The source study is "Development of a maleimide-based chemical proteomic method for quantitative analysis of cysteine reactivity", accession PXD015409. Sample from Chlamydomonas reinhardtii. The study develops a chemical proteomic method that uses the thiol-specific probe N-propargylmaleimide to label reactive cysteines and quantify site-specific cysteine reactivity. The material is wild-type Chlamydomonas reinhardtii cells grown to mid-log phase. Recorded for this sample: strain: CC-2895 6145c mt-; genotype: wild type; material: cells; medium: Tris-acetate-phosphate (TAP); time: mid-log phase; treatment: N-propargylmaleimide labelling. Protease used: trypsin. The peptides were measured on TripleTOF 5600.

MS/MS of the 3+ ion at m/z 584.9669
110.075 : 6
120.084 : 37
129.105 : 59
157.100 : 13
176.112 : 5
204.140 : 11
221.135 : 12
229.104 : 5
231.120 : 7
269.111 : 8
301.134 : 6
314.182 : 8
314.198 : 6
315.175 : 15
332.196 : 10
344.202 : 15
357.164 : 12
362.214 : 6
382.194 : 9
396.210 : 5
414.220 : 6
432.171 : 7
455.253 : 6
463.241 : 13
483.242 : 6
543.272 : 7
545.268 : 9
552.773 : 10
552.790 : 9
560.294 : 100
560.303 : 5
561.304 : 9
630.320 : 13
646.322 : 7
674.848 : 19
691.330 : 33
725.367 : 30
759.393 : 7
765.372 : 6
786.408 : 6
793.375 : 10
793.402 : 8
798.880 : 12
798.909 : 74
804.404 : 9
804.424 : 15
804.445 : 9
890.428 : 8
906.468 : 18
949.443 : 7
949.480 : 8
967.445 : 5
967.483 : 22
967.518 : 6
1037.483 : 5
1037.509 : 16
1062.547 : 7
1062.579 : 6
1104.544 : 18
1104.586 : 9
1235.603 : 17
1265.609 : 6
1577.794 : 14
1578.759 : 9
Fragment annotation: 332.20: y3 +QGK; 463.24: y4 +M; 560.29: y5 +P; 691.33: y6 +M; 804.40: y7 +L; 967.48: y8 +Y; 1104.54: y9 +H; 552.77: y9++; 1235.60: y10 +M; 674.85: y11++ +L; 725.37: y12++ +T; 798.88: y13++ +F; 157.10: b2 +GV; 786.41: b7; 949.44: b8 +Y; 1062.55: b9 +L; 315.18: y3-NH3; 543.27: y5-NH3; 1578.76: y13-H2O; 129.11: a2; 344.20: int FTL-H2O; 357.16: int PMQ; 362.21: int FTL; 382.19: int LMH; 414.22: int HYL; 432.17: int MHY; 483.24: int TLMH; 110.08: imm(H); 120.08: imm(F)
Possible identities:
1. GVFTLMHYLMPMQGK (0.99)
Mods: none
Calculated mass: 1751.8561 Da
Error: +13.0 ppm
Matched intensity: 59%
Protein: phosphoenolpyruvate carboxykinase (ATP) (CHLRE_02g141400v5, A8J0N7)
Location: 257-271
Protein's organism: Chlamydomonas reinhardtii
Neutral mass: 1751.879 Da